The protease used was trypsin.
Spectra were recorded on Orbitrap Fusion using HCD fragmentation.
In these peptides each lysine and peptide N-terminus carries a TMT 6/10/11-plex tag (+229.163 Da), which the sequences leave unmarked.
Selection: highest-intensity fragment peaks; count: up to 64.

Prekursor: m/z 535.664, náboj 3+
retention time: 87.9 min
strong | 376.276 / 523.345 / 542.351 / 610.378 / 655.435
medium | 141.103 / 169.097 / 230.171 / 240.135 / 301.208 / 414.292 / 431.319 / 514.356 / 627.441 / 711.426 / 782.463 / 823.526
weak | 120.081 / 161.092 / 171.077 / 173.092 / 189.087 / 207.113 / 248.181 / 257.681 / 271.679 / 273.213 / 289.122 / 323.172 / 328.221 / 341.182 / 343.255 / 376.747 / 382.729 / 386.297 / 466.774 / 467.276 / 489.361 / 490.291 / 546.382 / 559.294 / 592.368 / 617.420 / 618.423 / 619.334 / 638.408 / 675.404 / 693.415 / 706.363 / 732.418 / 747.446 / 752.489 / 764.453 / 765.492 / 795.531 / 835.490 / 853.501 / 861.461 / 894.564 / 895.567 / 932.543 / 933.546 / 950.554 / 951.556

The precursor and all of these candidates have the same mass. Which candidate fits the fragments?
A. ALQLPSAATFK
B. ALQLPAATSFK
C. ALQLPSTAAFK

Candidate B. How many b and y ions does each candidate match? 9 for A, 14 for B and 9 for C.

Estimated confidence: confident, 99%
Ion assignments: 376.276 y1+ +K | 523.345 y2+ +F | 610.378 y3+ +S | 711.426 y4+ +T | 782.463 y5+ +A | 853.501 y6+ +A | 950.554 y7+ +P | 301.208 b1+ +A | 414.292 b2+ +L | 542.351 b3+ +Q | 655.435 b4+ +L | 752.489 b5+ +P | 823.526 b6+ +A | 894.564 b7+ +A | 592.368 y3-H2O+ | 693.415 y4-H2O+ | 764.453 y5-H2O+ | 382.729 y5-H2O++ | 835.490 y6-H2O+ | 932.543 y7-H2O+ | 466.774 y7-H2O++ | 638.408 b4-NH3+ | 273.213 a1+ | 386.297 a2+ | 514.356 a3+ | 627.441 a4+ | 795.531 a6+ | 141.103 internal PA-CO | 161.092 internal TS-CO | 169.097 internal PA | 171.077 internal TS-H2O | 173.092 internal AT | 189.087 internal TS | 240.135 internal PAA | 341.182 internal PAAT | 120.081 imm(F) | 230.171 cleaved tag | 467.276 y7-H2O++ M+1 | 895.567 b7+ M+1 | 933.546 y7-H2O+ M+1 | 951.556 y7+ M+1